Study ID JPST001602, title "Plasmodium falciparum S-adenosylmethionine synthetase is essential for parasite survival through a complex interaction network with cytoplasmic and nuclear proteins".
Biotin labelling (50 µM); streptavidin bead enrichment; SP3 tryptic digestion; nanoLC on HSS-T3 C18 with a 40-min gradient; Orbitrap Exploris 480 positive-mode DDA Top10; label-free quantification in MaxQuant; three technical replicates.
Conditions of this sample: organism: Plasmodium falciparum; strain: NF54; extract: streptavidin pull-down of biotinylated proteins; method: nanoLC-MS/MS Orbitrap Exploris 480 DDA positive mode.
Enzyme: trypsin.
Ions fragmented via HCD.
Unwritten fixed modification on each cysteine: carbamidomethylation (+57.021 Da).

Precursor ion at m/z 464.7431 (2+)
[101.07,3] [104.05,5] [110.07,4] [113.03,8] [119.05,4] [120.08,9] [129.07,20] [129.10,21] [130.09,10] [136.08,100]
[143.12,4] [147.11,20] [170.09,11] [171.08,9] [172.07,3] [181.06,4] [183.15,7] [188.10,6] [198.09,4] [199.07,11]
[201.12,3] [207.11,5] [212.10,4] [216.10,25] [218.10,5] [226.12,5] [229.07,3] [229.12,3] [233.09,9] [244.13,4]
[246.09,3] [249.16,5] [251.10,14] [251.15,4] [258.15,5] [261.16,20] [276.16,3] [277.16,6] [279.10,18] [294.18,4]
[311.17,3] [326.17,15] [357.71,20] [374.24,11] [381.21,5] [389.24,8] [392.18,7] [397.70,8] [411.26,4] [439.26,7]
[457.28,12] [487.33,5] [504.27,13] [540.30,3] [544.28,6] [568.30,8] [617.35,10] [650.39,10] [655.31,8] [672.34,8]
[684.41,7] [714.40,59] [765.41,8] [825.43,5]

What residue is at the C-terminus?
K = lysine.

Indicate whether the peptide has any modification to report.
No, none to report.

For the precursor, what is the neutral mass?
The neutral mass is 927.472 Da, from (m/z − 1.00728) × 2.

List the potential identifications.
* YDYLINK | firm

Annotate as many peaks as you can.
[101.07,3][unknown] [104.05,5][unknown] [110.07,4][unknown] [113.03,8][unknown] [119.05,4][unknown] [120.08,9][unknown] [129.07,20][unknown] [129.10,21][y1-H2O] [130.09,10][y1-NH3] [136.08,100][imm. Y]
[143.12,4][unknown] [147.11,20][y1] [170.09,11][unknown] [171.08,9][unknown] [172.07,3][unknown] [181.06,4][unknown] [183.15,7][unknown] [188.10,6][unknown] [198.09,4][unknown] [199.07,11][unknown]
[201.12,3][unknown] [207.11,5][unknown] [212.10,4][unknown] [216.10,25][unknown] [218.10,5][unknown] [226.12,5][unknown] [229.07,3][unknown] [229.12,3][unknown] [233.09,9][unknown] [244.13,4][y2-NH3]
[246.09,3][unknown] [249.16,5][unknown] [251.10,14][a2] [251.15,4][unknown] [258.15,5][unknown] [261.16,20][y2] [276.16,3][unknown] [277.16,6][unknown] [279.10,18][b2] [294.18,4][unknown]
[311.17,3][unknown] [326.17,15][unknown] [357.71,20][unknown] [374.24,11][y3] [381.21,5][unknown] [389.24,8][unknown] [392.18,7][internal DYL] [397.70,8][unknown] [411.26,4][unknown] [439.26,7][unknown]
[457.28,12][unknown] [487.33,5][y4] [504.27,13][unknown] [540.30,3][unknown] [544.28,6][unknown] [568.30,8][unknown] [617.35,10][unknown] [650.39,10][y5] [655.31,8][unknown] [672.34,8][unknown]
[684.41,7][unknown] [714.40,59][unknown] [765.41,8][y6] [825.43,5][unknown]

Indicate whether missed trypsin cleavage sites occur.
It has none.

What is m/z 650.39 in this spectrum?
m/z 650.39 = y5; the last 5 residues (YLINK), charge 1+.